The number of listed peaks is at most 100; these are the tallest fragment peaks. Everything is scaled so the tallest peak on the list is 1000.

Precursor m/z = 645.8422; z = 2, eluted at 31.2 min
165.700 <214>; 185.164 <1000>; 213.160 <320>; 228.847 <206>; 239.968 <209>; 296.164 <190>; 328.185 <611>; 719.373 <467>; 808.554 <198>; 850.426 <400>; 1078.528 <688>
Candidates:
1. IVDLMMAELQK (0.90)
Mods: none
Formula: C56H99N13O17S2
Error: -1.9 ppm
Matched intensity: 77%
Backbone bonds with an ion: 4 of 10
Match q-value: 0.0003
Source protein: Chaperone protein ClpB (clpB, A0A4P9C3N4)
Residues: 784-794
Species: Eubacterium maltosivorans
Residues the ladder does not order: I1-V2, M6-K11
Peaks accounted for: 185.164 -> a_2; 213.160 -> b_2; 328.185 -> b_3; 719.373 -> y_6; 850.426 -> y_7; 1078.528 -> y_9

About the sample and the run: The sample was obtained from Eubacterium maltosivorans. The sample: material: cells; medium: basal medium with 2.5 g/L peptone and 2.5 g/L yeast extract; treatment: carnitine; dose: 20 mM; time: late exponential phase. Peptides were produced with trypsin as the protease. Instrument: Orbitrap Exploris 480 (fragmentation by HCD).